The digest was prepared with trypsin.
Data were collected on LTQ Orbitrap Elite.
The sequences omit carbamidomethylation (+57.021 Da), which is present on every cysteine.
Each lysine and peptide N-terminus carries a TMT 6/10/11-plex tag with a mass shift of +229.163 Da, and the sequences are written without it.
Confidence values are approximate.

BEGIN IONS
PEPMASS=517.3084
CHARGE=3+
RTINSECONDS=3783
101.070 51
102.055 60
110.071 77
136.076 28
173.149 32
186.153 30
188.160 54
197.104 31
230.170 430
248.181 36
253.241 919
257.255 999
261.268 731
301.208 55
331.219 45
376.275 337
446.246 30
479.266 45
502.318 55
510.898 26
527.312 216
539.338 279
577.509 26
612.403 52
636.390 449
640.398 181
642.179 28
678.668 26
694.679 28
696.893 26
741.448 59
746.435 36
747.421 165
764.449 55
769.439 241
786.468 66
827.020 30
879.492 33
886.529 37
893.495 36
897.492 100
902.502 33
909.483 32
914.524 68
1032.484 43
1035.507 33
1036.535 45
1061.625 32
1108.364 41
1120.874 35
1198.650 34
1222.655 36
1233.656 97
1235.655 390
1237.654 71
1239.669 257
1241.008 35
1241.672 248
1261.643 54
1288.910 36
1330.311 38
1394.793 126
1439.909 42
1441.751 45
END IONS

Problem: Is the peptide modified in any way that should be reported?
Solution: No.

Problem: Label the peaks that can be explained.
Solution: y1 at 376.275, y2 at 539.338, y3 at 636.390, y4 at 764.449, y5 at 893.495, b1 at 331.219, b5 at 786.468, b6 at 914.524, y4-H2O at 746.435, y4-NH3 at 747.421, b3-NH3 at 527.312, b4-NH3 at 640.398, b5-NH3 at 769.439, b6-NH3 at 897.492, a6 at 886.529, imm. Q at 101.070, imm. E at 102.055, imm. Y at 136.076, tag ion at 230.170

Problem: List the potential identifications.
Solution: TGRLEQPYK, very strong

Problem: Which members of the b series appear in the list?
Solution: b1, b5 and b6.